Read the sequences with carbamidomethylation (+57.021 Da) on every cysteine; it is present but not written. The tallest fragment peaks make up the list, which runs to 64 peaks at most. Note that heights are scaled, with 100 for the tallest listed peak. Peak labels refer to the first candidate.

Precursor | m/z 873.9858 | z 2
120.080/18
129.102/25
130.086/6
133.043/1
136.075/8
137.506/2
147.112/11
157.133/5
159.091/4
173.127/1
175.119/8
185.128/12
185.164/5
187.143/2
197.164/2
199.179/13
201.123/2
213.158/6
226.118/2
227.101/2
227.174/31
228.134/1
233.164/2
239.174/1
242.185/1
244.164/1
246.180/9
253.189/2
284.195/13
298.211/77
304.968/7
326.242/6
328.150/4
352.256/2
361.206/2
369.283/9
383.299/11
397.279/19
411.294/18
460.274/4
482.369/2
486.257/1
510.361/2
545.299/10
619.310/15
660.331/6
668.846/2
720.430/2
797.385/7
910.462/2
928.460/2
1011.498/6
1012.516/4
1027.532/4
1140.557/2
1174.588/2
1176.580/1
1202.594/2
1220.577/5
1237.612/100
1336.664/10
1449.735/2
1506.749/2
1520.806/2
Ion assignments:
y1 +R 175.119
y4 +ELQ 545.299
y5 +D 660.331
y6 +H 797.385
y7 +I 910.462
y9 +ET 1140.557
y10 +P 1237.612
y10++ 619.310
y11 +V 1336.664
y11++ 668.846
y13 +AL 1520.806
b2 +IL 227.174
b3 +A 298.211
b4 +L 411.294
b5 +V 510.361
y10-NH3 1220.577
a2 199.179
a4 383.299
a5 482.369
int(LA-CO) 157.133
int(LA) 185.128
int(LV-CO) 185.164
int(LV) 213.158
int(PE) 227.101
int(ALV) 284.195
int(PET) 328.150
int(LALV) 397.279
Putative peptide: ILALVPETIHDELQR (almost certain)
Mods: none
Chemical formula: C78H131N21O24
Theoretical neutral mass: 1745.9676 Da
Intensity explained: 70%
Source protein: DNA primase small subunit (Prim1, P20664)
Protein positions: 243-257
Species: Mus musculus
Neutral mass: 1745.957 Da
Residues the ladder does not order: E7-T8, E12-Q14

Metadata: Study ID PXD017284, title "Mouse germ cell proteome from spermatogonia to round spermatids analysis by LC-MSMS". The sample derives from Mus musculus. Experimental condition: material: male germ cells; fraction: fraction 2. Enzymatic digestion was performed using trypsin. Spectra from Q Exactive HF, fragmentation method HCD.